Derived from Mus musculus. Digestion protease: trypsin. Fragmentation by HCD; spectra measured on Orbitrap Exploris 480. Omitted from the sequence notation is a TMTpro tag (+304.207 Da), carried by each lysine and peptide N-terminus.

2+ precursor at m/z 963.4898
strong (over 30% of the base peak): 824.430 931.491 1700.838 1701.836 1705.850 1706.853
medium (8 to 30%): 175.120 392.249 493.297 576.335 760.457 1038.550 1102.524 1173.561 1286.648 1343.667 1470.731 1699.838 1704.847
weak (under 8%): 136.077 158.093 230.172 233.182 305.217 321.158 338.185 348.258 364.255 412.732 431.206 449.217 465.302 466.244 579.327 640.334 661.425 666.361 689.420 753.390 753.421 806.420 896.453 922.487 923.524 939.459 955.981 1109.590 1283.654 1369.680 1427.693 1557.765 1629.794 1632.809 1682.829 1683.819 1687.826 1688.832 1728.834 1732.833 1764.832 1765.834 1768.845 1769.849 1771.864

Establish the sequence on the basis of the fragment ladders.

Precursor m/z = 963.4898, charge = 2+, neutral mass = 1924.965 Da.

From the C-terminus, the y series, with water plus one proton (19.018) as its origin:
y1 175.120: +156.102 = R
y2 338.185: +163.065 = Y
y3 466.244: +128.059 = Q
y4 579.327: +113.083 = L/I
y5 666.361: +87.034 = S
y6 753.390: +87.029 = S
y7 824.430: +71.040 = A
y8 939.459: +115.029 = D
y9 1102.524: +163.065 = Y
y10 1173.561: +71.037 = A
y11 1286.648: +113.087 = L/I
Going from the last y ion to the whole peptide (MH+): 639.32 = an open gap

b ions read from the N-terminal end; the starting point is a proton (1.007):
b1 392.249: +391.242 = S with the terminal +304.21
b2 493.297: +101.048 = T
b3 640.334: +147.037 = M(+15.99)
b4 753.421: +113.087 = L/I

Peptide matched to the spectrum: STM(+15.99)LAYDASSIQYR, computed mass 1924.953 Da. These steps cannot tell L from I.

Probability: 0.99
Fragment matches: 175.120 -> y1 | 338.185 -> y2 | 466.244 -> y3 | 579.327 -> y4 | 666.361 -> y5 | 753.390 -> y6 | 824.430 -> y7 | 939.459 -> y8 | 1102.524 -> y9 | 1173.561 -> y10 | 1286.648 -> y11 | 392.249 -> b1 | 493.297 -> b2 | 640.334 -> b3 | 753.421 -> b4 | 158.093 -> y1-NH3 | 321.158 -> y2-NH3 | 449.217 -> y3-NH3 | 806.420 -> y7-H2O | 1369.680 -> y12-CH4SO | 1470.731 -> y13-CH4SO | 576.335 -> b3-CH4SO | 689.420 -> b4-CH4SO | 760.457 -> b5-CH4SO | 923.524 -> b6-CH4SO | 1038.550 -> b7-CH4SO | 1109.590 -> b8-CH4SO | 1283.654 -> b10-CH4SO | 364.255 -> a1 | 465.302 -> a2 | 931.491 -> precursor-CH4SO²⁺ | 136.077 -> imm Y | 305.217 -> tag ion